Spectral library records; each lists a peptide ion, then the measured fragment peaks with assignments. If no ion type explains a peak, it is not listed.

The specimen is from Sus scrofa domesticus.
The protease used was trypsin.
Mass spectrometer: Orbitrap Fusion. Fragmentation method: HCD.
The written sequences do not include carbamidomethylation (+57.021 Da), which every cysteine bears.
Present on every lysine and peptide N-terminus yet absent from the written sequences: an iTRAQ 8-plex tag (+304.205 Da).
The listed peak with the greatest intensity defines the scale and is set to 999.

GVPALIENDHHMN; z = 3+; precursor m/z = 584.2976
110.072 / 206 immonium H
133.061 / 53 y1
264.102 / 35 y2
282.182 / 59 internal PAL
362.229 / 547 b1
367.134 / 34 internal NDH
401.160 / 173 y3
433.304 / 291 a2
461.298 / 999 b2
496.179 / 54 internal ENDH
504.191 / 38 internal NDHH
538.220 / 74 y4
558.355 / 41 b3
601.393 / 119 a4
629.389 / 568 b4
714.482 / 58 a5
742.473 / 179 b5
767.284 / 39 y6
878.324 / 43 y7-H2O
879.314 / 44 y7-NH3
896.330 / 59 y7
1009.411 / 48 y8
Reliability: 99%